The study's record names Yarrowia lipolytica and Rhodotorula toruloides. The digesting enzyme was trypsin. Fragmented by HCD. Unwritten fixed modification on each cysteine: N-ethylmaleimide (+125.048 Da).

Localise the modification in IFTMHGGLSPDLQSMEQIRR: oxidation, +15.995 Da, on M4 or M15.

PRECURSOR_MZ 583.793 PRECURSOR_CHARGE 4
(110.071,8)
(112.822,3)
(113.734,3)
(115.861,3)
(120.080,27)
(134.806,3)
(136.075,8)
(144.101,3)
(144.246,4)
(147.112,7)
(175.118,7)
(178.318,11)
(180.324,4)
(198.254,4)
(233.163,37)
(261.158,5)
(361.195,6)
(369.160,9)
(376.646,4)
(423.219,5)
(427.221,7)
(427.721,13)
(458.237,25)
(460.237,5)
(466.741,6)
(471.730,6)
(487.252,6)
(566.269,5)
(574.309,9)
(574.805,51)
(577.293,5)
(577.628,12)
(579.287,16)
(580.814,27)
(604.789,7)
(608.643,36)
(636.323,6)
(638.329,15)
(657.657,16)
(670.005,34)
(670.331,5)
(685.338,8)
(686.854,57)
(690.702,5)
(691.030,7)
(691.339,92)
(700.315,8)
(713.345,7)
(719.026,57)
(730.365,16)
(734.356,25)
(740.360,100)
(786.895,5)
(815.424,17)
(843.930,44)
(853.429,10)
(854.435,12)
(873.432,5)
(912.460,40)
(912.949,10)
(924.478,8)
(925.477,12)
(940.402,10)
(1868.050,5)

The observation of y11^2+ at 686.854, y15^2+ at 843.930 and y16^2+ at 912.460 is consistent with M4 and inconsistent with M15. The location is M4: IFTM[Oxidation]HGGLSPDLQSMEQIRR.

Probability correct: 99%
Marked peaks: 110.071 = immonium H; 120.080 = immonium F; 175.118 = y1; 233.163 = a2; 261.158 = b2; 458.237 = y11^3+; 460.237 = y7^2+; 471.730 = b9-H2O^2+; 487.252 = y12^3+; 579.287 = p-H2O^4+; 580.814 = y9^2+; 608.643 = y16^3+; 638.329 = y10^2+; 657.657 = y17^3+; 686.854 = y11^2+; 691.339 = y18^3+; 730.365 = y12^2+; 740.360 = y19^3+; 815.424 = y14^2+; 843.930 = y15^2+; 873.432 = b8; 912.460 = y16^2+